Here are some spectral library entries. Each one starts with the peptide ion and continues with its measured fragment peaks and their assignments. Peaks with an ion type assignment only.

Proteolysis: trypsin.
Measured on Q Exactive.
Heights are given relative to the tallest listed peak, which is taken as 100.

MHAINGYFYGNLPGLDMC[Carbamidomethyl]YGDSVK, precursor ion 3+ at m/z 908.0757
211.144; 8.5 internal LP,
268.165; 19.0 internal LPG,
269.107; 38.7 b2,
335.135; 22.7 internal NGY,
340.144; 21.9 b3,
383.192; 29.3 internal PGLD,
453.227; 7.9 b4,
505.261; 11.3 y5,
624.293; 8.3 b6,
668.326; 8.6 y6,
671.294; 20.7 y12^2,
759.359; 7.9 b14-18^2,
787.354; 30.6 b7,
828.358; 8.8 y7,
934.424; 55.1 b8,
959.396; 19.4 y8,
1074.420; 28.2 y9,
1097.486; 18.7 b9,
1187.511; 7.8 y10,
1244.526; 21.4 y11,
1268.552; 10.2 b11,
1341.582; 100.0 y12,
1381.632; 8.6 b12,
1382.640; 11.6 b12 13C
How sure: almost certain

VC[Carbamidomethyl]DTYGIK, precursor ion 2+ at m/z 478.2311
72.082; 100.0 immonium V,
74.061; 3.4 immonium T,
84.081; 13.6 immonium K-17,
86.097; 31.5 immonium L/I,
129.102; 19.1 y1-18,
130.087; 8.3 y1-17,
133.043; 5.7 immonium C(cam),
136.076; 14.6 immonium Y,
147.113; 14.4 y1,
232.112; 2.0 a2,
260.106; 3.8 b2,
317.218; 8.3 y3,
437.166; 3.9 internal DTYG,
581.331; 7.7 y5,
696.356; 13.4 y6,
856.387; 11.4 y7
How sure: almost certain

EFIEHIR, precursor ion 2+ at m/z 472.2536
84.045; 8.7 immonium E-18,
86.097; 100.0 immonium L/I,
102.056; 15.2 a1,
110.072; 10.9 immonium H,
120.081; 28.6 immonium F,
175.119; 27.1 y1,
215.140; 7.0 internal IE-28,
243.133; 4.5 internal IE,
249.123; 15.2 a2,
259.107; 2.3 b2-18,
277.119; 5.5 b2,
288.203; 7.9 y2,
425.262; 14.4 y3,
554.305; 27.4 y4,
667.389; 13.5 y5
How sure: almost certain

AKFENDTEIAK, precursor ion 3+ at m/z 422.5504
102.056; 33.5 immonium E,
120.081; 33.5 immonium F,
129.103; 100.0 y1-18,
130.087; 15.4 y1-17,
147.113; 38.2 y1,
183.114; 2.6 b2-17,
200.140; 11.7 b2,
218.151; 23.9 y2,
331.234; 13.9 y3,
442.267; 6.2 y4-18,
460.277; 6.9 y4,
561.326; 2.7 y5
How sure: almost certain